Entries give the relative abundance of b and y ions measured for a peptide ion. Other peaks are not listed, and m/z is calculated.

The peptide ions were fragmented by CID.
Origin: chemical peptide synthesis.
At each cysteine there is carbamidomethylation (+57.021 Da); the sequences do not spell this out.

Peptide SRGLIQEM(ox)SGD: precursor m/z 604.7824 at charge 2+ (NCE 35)
191.066	3	y2
244.140	8	b2
264.169	2	b5²⁺
278.098	15	y3
301.162	2	b3
328.198	3	b6²⁺
392.719	2	b7²⁺
414.246	26	b4
425.134	22	y4
466.237	11	b8²⁺
509.753	25	b9²⁺
527.330	100	b5
538.264	65	b10²⁺
554.176	35	y5
561.266	22	y10²⁺
655.389	51	b6
682.235	57	y6
784.431	37	b7
795.319	17	y7
931.467	48	b8
965.424	11	y9
1018.499	4	b9
1075.520	2	b10

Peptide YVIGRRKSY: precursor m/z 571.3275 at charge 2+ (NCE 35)
263.139	5	b2
269.113	2	y2
373.227	1	b6²⁺
397.208	4	y3
437.275	31	b7²⁺
440.262	4	y7²⁺
480.791	17	b8²⁺
489.796	100	y8²⁺
553.309	8	y4
589.346	4	b5
745.447	4	b6
766.432	2	y6

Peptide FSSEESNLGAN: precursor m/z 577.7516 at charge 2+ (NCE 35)
204.098	14	y2
235.108	5	b2
261.119	82	y3
322.140	5	b3
374.203	60	y4
451.182	37	b4
488.246	63	y5
667.257	42	b6
704.321	37	y7
781.300	41	b7
833.364	8	y8
894.384	74	b8
920.396	5	y9
951.405	22	b9
1007.428	3	y10
1022.443	100	b10

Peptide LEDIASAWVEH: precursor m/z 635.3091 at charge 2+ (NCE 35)
243.134	17	b2
285.119	3	y2
358.161	38	b3
384.188	19	y3
471.245	21	b4
514.246	13	y9²⁺
542.282	32	b5
570.267	40	y4
578.767	1	y10²⁺
641.304	7	y5
700.351	17	b7
728.336	81	y6
799.373	100	y7
886.430	13	b8
912.457	15	y8
985.499	4	b9
1027.484	65	y9
1114.542	2	b10
1156.527	2	y10

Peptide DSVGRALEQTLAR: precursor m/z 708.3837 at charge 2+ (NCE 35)
460.288	1	y4
515.257	3	b5
529.267	2	b10²⁺
557.820	2	y10²⁺
585.809	2	b11²⁺
586.294	2	b6
588.346	11	y5
607.354	2	y11²⁺
621.328	4	b12²⁺
650.870	100	y12²⁺
699.378	27	b7
717.389	4	y6
828.421	7	b8
830.473	4	y7
901.510	8	y8
956.480	2	b9
1170.611	2	b11
1241.648	5	b12

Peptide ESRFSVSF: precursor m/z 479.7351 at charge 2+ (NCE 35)
166.086	42	y1
217.082	3	b2
253.118	71	y2
352.187	5	y3
353.680	4	b6²⁺
373.183	8	b3
397.196	22	b7²⁺
415.214	2	y7²⁺
439.219	2	y4
520.251	4	b4
586.287	5	y5
607.283	10	b5
706.352	100	b6
742.388	7	y6
793.384	70	b7

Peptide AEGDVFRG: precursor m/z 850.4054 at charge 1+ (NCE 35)
373.135	5	b4
379.209	4	y3
472.204	3	b5
478.277	100	y4
593.304	4	y5
619.272	2	b6
650.326	100	y6
775.373	18	b7